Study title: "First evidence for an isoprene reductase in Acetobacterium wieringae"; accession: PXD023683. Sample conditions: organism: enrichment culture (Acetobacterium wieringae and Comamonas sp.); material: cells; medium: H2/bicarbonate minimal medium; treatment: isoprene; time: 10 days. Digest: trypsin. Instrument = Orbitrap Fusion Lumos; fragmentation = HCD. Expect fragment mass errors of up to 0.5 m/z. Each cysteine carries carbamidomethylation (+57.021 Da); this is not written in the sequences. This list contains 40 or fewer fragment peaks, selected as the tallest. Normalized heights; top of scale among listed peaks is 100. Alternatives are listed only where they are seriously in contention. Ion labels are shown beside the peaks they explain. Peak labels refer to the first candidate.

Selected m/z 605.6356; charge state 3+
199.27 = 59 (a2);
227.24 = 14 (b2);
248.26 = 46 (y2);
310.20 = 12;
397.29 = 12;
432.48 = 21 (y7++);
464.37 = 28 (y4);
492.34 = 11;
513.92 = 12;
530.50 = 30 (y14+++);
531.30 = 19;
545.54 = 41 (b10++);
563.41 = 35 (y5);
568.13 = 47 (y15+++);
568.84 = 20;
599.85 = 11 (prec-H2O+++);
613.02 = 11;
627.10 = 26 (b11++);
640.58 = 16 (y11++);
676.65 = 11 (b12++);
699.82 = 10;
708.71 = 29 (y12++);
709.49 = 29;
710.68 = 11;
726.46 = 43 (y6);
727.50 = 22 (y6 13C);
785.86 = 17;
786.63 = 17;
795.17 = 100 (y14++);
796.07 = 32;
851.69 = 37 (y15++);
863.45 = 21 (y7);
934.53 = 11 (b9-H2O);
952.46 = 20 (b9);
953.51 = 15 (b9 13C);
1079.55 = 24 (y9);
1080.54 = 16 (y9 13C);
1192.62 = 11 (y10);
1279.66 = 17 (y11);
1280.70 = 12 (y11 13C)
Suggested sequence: LLGDHSISEHYVSETK [0.99]
Mods: none
Molecular formula: C79H123N21O28
Explained intensity: 78%
Bond coverage: 11 of 15
Observed mass: 1813.885 Da